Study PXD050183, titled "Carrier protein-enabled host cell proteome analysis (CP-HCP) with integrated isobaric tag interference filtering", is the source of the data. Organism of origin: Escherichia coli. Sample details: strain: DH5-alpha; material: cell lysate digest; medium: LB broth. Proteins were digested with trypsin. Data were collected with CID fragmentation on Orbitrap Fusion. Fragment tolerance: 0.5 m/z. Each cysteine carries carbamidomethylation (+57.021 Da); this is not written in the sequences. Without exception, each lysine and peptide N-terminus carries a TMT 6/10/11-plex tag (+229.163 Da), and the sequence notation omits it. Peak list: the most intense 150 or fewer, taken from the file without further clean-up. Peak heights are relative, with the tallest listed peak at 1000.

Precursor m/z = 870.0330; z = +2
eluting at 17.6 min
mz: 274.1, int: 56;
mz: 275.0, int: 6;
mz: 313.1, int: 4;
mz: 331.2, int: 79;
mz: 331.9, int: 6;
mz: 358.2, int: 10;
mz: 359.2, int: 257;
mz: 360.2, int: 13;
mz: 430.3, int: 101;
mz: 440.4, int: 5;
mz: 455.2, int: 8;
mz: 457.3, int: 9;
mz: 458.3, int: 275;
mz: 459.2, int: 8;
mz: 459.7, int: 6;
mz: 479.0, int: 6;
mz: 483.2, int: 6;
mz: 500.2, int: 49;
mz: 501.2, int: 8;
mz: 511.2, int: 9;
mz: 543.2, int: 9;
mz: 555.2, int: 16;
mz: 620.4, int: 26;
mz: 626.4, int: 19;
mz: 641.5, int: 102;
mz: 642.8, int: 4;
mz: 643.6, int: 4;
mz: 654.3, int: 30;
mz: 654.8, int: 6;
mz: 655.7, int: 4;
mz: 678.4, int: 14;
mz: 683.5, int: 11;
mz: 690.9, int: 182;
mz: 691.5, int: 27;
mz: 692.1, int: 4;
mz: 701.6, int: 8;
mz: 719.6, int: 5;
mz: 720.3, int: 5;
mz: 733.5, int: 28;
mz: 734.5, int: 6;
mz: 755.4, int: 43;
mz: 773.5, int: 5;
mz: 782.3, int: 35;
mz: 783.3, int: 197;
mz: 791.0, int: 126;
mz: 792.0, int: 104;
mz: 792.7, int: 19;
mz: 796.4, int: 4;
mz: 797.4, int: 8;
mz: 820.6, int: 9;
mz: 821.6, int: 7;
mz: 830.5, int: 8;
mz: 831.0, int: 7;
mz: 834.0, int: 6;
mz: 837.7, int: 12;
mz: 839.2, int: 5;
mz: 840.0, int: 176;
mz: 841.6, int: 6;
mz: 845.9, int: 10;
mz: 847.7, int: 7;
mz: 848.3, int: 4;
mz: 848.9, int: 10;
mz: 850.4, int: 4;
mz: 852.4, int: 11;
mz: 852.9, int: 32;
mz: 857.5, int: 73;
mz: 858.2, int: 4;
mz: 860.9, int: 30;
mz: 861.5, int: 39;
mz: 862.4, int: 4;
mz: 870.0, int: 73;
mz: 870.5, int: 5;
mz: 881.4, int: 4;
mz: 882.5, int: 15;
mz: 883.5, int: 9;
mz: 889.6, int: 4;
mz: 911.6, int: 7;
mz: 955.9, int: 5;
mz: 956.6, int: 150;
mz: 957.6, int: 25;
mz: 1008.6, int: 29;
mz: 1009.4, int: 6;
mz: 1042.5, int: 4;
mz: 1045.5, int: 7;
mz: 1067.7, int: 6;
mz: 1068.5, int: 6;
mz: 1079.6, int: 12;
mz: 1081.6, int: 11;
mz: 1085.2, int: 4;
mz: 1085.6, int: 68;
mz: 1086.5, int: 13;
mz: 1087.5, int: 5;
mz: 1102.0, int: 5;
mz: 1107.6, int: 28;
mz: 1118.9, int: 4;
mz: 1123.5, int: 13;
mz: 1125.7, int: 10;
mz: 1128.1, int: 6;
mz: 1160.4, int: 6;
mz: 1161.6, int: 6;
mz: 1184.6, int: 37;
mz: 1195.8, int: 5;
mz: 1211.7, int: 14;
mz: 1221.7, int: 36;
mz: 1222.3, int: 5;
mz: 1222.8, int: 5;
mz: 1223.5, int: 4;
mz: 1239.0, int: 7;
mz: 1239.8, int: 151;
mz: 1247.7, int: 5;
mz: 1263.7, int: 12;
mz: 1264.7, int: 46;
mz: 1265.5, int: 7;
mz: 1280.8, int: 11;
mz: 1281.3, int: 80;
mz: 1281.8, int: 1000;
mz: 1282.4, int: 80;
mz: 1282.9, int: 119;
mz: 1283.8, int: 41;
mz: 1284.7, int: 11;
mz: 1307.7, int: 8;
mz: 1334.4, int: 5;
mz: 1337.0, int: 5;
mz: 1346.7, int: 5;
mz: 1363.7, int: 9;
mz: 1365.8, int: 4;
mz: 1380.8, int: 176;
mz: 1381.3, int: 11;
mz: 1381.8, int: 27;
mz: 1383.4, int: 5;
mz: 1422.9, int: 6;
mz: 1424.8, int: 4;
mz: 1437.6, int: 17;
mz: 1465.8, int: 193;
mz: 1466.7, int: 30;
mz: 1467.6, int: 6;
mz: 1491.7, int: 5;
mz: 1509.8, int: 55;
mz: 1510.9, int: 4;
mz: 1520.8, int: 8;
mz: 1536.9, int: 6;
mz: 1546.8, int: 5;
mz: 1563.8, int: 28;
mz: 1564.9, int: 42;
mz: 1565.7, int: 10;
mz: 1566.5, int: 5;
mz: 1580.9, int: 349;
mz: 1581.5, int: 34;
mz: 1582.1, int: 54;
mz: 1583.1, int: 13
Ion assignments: 274.1 is y2 | 331.2 is a1 | 359.2 is b1 | 360.2 is b1 isotope | 430.3 is a2 | 458.3 is b2 | 459.2 is b2 isotope | 500.2 is y4 | 501.2 is y4 isotope | 620.4 is b7^2 | 641.5 is y9^2 | 654.3 is b4 | 690.9 is y10^2 | 733.5 is b9^2 | 755.4 is a5 | 783.3 is b5 | 857.5 is y5 | 860.9 is p-18^2 | 956.6 is y6 | 957.6 is y6 isotope | 1085.6 is y7 | 1086.5 is y7 isotope | 1184.6 is y8 | 1221.7 is b7-18 | 1239.8 is b7 | 1264.7 is y9-17 | 1265.5 is y9-17 isotope | 1281.8 is y9 | 1380.8 is y10 | 1465.8 is b9 | 1466.7 is b9 isotope | 1564.9 is b10 | 1565.7 is b10 isotope
Proposed peptides:
1) EVPVEVKPEVR: 0.99
Mods: only the fixed ones
Formula: C73[13C]8H137N17[15N]2O22
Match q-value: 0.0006
Order not fixed by the main ion series: P8-E9